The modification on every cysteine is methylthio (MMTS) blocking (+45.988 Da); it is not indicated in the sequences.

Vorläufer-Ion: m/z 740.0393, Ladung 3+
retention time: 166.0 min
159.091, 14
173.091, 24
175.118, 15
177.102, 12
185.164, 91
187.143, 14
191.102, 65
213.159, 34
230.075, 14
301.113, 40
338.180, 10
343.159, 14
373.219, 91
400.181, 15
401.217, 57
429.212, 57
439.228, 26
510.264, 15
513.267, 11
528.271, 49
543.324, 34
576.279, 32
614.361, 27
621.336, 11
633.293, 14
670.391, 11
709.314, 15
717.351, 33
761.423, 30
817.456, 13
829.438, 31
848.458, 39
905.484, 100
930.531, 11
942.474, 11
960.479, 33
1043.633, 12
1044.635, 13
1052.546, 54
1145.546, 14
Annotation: {"y2": 191.102, "y5": 528.271, "y8": 829.438, "y9": 960.479, "b2": 213.159, "b5": 513.267, "b7": 717.351, "b11": 1145.546, "y2-H2O": 173.091, "y5-H2O": 510.264, "a2": 185.164, "internal NDA": 301.113, "internal TVH": 338.180, "internal IND": 343.159, "internal TTVH": 439.228}
Best match: VINDAFGIEEGLMTTVHSLTA - 90%
Chemical formula: C97H156N24O33S | Calculated mass: 2217.0987 Da | Intensity explained: 41% | Bonds covered: 8 of 20 | Organism: Saccharomyces cerevisiae | Observed mass: 2217.096 Da | Termini: one end was not made by the enzyme

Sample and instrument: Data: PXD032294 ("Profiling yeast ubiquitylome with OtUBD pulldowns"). The sample analysed here came from Saccharomyces cerevisiae. The sample: material: whole cell lysate, affinity pulldown eluate; medium: YPD; time: mid-exponential phase. The proteins had been digested by trypsin. Source instrument: Q Exactive.